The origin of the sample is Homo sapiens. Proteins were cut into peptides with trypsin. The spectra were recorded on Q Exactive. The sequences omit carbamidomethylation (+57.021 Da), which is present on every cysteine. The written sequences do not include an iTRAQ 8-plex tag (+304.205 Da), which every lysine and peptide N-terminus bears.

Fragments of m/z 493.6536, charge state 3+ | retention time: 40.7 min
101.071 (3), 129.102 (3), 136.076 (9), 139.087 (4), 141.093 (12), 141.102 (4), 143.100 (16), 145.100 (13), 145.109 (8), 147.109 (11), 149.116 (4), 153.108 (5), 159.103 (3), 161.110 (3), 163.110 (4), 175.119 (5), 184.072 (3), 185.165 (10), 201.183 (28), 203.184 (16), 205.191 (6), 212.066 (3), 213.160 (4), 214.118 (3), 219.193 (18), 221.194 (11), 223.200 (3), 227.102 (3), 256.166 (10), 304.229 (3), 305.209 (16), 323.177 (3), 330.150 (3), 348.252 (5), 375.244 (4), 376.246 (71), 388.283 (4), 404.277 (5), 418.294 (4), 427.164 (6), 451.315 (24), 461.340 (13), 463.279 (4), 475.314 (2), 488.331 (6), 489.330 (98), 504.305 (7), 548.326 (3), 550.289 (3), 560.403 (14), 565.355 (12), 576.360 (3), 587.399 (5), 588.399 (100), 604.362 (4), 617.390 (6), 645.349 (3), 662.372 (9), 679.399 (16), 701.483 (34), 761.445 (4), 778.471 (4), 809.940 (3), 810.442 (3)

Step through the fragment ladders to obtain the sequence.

The neutral mass of the precursor (m/z 493.6536, 3+) is 1477.939 Da.

y series, reading in from the C-terminus, initial value water plus a proton (19.018):
y1 451.315: +432.297 = K(+304.21)
y2 565.355: +114.040 = N
y3 679.399: +114.044 = N
y4 778.471: +99.072 = V
The whole peptide (MH+) lies 700.48 above the last y ion, matching residues left unassigned

b ions read from the N-terminal end; the starting point is a proton (1.007):
b1 376.246: +375.239 = A with the terminal +304.21
b2 489.330: +113.084 = L/I
b3 588.399: +99.069 = V
b4 701.483: +113.084 = L/I

The spectrum is assigned to ALVLVNNK, calculated mass 1477.944 Da. The mass differences alone cannot distinguish L from I.

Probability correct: 99%
Identified fragments:
185.165  internal-LV-CO
213.160  internal-LV
214.118  internal-VN
305.209  intact tag
348.252  a1
376.246  b1
451.315  y1
461.340  a2
489.330  b2
548.326  y2-NH3
560.403  a3
565.355  y2
588.399  b3
662.372  y3-NH3
679.399  y3
701.483  b4
761.445  y4-NH3
778.471  y4